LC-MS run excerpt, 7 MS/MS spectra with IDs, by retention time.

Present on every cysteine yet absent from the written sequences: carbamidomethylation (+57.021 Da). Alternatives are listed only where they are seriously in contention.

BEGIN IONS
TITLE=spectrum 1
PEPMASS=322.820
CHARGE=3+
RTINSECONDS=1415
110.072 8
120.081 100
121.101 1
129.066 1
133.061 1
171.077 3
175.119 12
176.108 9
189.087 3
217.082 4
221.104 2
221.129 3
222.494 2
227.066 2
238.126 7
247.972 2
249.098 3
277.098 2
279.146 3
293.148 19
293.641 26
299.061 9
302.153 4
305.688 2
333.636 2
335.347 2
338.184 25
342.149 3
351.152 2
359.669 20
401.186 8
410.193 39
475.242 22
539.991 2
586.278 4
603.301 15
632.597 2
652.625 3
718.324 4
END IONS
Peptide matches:
1. FTDQHYR, probability 0.99
What each peak is:
175.119 y1
338.184 y2
475.242 y3
238.126 y3^2
603.301 y4
302.153 y4^2
718.324 y5
359.669 y5^2
410.193 y6^2
586.278 y4-NH3
293.641 y4-NH3^2
351.152 y5-NH3^2
401.186 y6-H2O^2
221.129 a2
189.087 TD-CO internal
217.082 TD internal
110.072 immonium H
120.081 immonium F

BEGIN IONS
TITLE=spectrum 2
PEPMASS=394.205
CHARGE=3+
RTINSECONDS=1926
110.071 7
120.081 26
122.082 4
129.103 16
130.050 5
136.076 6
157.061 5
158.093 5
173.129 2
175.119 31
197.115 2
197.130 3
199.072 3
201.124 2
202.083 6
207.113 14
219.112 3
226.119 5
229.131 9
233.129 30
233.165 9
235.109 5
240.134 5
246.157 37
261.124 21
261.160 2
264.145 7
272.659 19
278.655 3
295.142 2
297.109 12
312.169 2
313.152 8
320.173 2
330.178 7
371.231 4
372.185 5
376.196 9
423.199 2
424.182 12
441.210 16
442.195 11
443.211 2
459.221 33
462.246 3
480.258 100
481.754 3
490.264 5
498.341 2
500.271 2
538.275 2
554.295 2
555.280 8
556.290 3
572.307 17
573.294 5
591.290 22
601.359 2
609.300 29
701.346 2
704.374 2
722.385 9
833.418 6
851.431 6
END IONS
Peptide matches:
1. SNKEIESFAR, probability 0.99
What each peak is:
175.119 y1
246.157 y2
197.115 y3^2
480.258 y4
609.300 y5
722.385 y6
851.431 y7
490.264 y8^2
202.083 b2
330.178 b3
459.221 b4
572.307 b5
701.346 b6
158.093 y1-NH3
229.131 y2-NH3
376.196 y3-NH3
462.246 y4-H2O
591.290 y5-H2O
704.374 y6-H2O
833.418 y7-H2O
481.754 y8-NH3^2
312.169 b3-H2O
313.152 b3-NH3
441.210 b4-H2O
442.195 b4-NH3
554.295 b5-H2O
555.280 b5-NH3
207.113 SF-CO internal
219.112 FA internal
235.109 SF internal
371.231 KEI internal
372.185 NKE internal
500.271 KEIE internal
120.081 immonium F

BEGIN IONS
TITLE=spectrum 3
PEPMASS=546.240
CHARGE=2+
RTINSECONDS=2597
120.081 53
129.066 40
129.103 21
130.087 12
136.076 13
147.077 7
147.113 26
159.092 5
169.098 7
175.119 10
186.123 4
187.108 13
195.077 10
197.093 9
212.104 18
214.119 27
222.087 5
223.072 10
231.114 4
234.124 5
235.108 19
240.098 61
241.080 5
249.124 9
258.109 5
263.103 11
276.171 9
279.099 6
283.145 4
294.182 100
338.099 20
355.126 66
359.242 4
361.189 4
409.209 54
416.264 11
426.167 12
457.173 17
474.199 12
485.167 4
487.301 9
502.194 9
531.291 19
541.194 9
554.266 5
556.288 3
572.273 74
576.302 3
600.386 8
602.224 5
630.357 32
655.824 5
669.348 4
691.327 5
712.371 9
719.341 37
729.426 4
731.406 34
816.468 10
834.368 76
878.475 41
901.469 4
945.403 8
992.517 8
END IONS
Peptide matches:
1. EQDFYDFK, probability 0.99
What each peak is:
147.113 y1
294.182 y2
409.209 y3
572.273 y4
719.341 y5
834.368 y6
258.109 b2
129.103 y1-H2O
130.087 y1-NH3
276.171 y2-H2O
554.266 y4-H2O
945.403 y7-NH3
240.098 b2-H2O
241.080 b2-NH3
355.126 b3-H2O
502.194 b4-H2O
235.108 DF-CO internal
263.103 DF internal
279.099 YD internal
426.167 DFY internal
541.194 DFYD internal
120.081 immonium F
136.076 immonium Y

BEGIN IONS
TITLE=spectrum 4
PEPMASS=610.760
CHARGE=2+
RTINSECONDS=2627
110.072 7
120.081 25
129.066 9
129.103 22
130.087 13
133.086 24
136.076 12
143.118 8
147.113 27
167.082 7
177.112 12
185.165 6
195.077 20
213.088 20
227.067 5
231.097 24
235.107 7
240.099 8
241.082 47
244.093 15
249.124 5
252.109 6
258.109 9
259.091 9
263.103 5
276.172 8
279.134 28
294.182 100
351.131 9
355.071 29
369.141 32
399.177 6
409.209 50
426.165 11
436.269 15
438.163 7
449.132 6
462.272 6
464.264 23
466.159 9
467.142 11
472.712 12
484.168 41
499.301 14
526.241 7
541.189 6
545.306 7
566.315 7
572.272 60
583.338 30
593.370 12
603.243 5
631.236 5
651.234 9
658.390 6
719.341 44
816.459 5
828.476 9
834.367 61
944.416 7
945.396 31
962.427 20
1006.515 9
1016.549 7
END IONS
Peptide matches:
1. Q[Deamidated]EQDFYDFK, probability 0.85
2. QEQDFYDFK selected as M+1, probability 0.15
Deamidation and a 13C precursor both add about 1 Da.
What each peak is under the best match:
147.113 y1
294.182 y2
409.209 y3
572.272 y4
719.341 y5
834.367 y6
962.427 y7
259.091 b2
129.103 y1-H2O
130.087 y1-NH3
276.172 y2-H2O
944.416 y7-H2O
945.396 y7-NH3
472.712 y7-H2O^2
241.082 b2-H2O
369.141 b3-H2O
484.168 b4-H2O
631.236 b5-H2O
231.097 a2
235.107 DF-CO internal
240.099 EQ-H2O internal
244.093 QD internal
258.109 EQ internal
263.103 DF internal
426.165 DFY internal
120.081 immonium F
136.076 immonium Y

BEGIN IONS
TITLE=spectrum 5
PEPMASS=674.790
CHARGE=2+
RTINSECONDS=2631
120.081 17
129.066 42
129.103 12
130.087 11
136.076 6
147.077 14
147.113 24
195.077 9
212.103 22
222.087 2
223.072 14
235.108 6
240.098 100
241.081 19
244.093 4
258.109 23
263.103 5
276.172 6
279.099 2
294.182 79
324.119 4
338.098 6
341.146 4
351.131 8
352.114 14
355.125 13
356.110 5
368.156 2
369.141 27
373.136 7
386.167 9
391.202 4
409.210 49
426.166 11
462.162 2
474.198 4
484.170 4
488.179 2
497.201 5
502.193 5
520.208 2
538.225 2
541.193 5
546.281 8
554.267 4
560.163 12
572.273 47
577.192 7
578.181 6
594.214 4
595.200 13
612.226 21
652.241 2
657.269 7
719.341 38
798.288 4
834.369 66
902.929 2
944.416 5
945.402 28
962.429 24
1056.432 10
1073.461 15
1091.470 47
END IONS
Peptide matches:
1. Q[Deamidated]QEQDFYDFK, probability 0.95
What each peak is:
147.113 y1
294.182 y2
409.210 y3
572.273 y4
719.341 y5
834.369 y6
962.429 y7
1091.470 y8
258.109 b2
129.103 y1-H2O
130.087 y1-NH3
276.172 y2-H2O
391.202 y3-H2O
554.267 y4-H2O
944.416 y7-H2O
945.402 y7-NH3
1073.461 y8-H2O
240.098 b2-H2O
241.081 b2-NH3
369.141 b3-H2O
497.201 b4-H2O
612.226 b5-H2O
235.108 DF-CO internal
244.093 QD internal
263.103 DF internal
279.099 YD internal
355.125 EQD-H2O internal
368.156 QEQ-H2O internal
373.136 EQD internal
386.167 QEQ internal
426.166 DFY internal
520.208 EQDF internal
541.193 DFYD internal
120.081 immonium F
136.076 immonium Y

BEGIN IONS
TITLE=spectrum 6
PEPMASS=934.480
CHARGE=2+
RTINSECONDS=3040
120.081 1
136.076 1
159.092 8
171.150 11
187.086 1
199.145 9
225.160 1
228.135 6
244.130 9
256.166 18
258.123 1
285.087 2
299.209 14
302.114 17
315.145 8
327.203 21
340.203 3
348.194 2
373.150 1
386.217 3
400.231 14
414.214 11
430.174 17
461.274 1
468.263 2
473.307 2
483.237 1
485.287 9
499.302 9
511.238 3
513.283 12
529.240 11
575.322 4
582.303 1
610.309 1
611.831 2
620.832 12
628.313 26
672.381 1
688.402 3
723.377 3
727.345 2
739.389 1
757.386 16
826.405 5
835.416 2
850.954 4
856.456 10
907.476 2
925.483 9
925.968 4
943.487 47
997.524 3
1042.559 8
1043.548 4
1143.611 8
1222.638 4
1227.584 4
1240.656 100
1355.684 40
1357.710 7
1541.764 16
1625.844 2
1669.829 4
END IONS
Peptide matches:
1. VVGAWDPTVSVEEVRPQ, probability 0.99
What each peak is:
244.130 y2
400.231 y3
499.302 y4
757.386 y6
856.456 y7
943.487 y8
1042.559 y9
1143.611 y10
1240.656 y11
620.832 y11^2
1355.684 y12
1541.764 y13
1669.829 y15
835.416 y15^2
199.145 b2
256.166 b3
327.203 b4
513.283 b5
628.313 b6
826.405 b8
925.483 b9
1222.638 y11-H2O
611.831 y11-H2O^2
907.476 b9-H2O
171.150 a2
299.209 a4
485.287 a5
925.968 precursor-NH3^2
228.135 VGA internal
258.123 AW internal
302.114 WD internal
315.145 GAW internal
373.150 AWD internal
414.214 VGAW internal
430.174 GAWD internal
159.092 immonium W

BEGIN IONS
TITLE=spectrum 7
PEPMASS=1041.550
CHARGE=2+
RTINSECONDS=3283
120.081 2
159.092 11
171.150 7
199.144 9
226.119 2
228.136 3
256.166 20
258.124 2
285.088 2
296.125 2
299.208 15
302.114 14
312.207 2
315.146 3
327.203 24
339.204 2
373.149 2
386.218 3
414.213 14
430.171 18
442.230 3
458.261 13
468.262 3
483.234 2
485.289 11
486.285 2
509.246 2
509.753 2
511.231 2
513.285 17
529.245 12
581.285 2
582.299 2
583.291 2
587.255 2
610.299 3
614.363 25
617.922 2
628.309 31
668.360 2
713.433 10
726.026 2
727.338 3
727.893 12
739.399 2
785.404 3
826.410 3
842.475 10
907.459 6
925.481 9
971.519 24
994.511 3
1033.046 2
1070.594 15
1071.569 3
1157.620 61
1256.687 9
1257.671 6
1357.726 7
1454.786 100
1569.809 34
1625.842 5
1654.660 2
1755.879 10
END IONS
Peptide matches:
1. VVGAWDPTVSVEEVRPQIT, probability 0.99
What each peak is:
458.261 y4
614.363 y5
713.433 y6
842.475 y7
971.519 y8
1070.594 y9
1157.620 y10
1256.687 y11
1357.726 y12
1454.786 y13
727.893 y13^2
1569.809 y14
785.404 y14^2
1755.879 y15
199.144 b2
256.166 b3
327.203 b4
513.285 b5
628.309 b6
826.410 b8
925.481 b9
610.299 b6-H2O
907.459 b9-H2O
994.511 b10-H2O
171.150 a2
299.208 a4
485.289 a5
1033.046 precursor-NH3^2
226.119 PQ internal
228.136 VGA internal
258.124 AW internal
302.114 WD internal
315.146 GAW internal
339.204 PQI internal
373.149 AWD internal
414.213 VGAW internal
430.171 GAWD internal
159.092 immonium W

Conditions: Species of origin: Homo sapiens. For these spectra the fragmentation method was HCD.